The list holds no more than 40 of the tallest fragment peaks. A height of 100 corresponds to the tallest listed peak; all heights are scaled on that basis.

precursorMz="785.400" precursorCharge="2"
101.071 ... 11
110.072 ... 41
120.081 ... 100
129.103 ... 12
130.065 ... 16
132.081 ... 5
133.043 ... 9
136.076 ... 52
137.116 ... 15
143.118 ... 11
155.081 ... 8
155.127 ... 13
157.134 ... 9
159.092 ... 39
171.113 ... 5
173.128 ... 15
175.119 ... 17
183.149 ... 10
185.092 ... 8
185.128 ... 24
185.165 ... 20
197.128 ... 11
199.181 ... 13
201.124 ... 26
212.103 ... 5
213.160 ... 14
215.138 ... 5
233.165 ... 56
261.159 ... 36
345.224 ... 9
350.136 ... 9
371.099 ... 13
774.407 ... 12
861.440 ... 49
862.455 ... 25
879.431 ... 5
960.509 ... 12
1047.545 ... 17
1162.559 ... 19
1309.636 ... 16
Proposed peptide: FLFDSVSSQN[+0.9840]VGLR (confidence 55%) / FLFDSVSSQ[+0.9840]NVGLR (confidence 40%)
The doubt is over which residue is modified.
Protein: Importin-5 (IPO5, O00410)
Position in protein: 135-148
Protein's organism: Homo sapiens
Fragment annotation under the best match: 175.12 y1, 345.22 y3, 774.41 y7, 861.44 y8, 960.51 y9, 1047.55 y10, 1162.56 y11, 1309.64 y12, 261.16 b2, 233.17 a2, 143.12 int(GL-28), 171.11 int(GL), 350.14 int(FDS), 101.07 imm(Q), 120.08 imm(F)

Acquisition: This sample is of Homo sapiens origin. Recorded for this sample: material: formalin-fixed paraffin-embedded tumor tissue; clinical group: diffuse large B-cell lymphoma; mixed: patient tumor and super-SILAC cell line standard; extract: tryptic peptides, strong anion exchange fractionation. The proteins underwent trypsin digestion. Method used for fragmentation: HCD.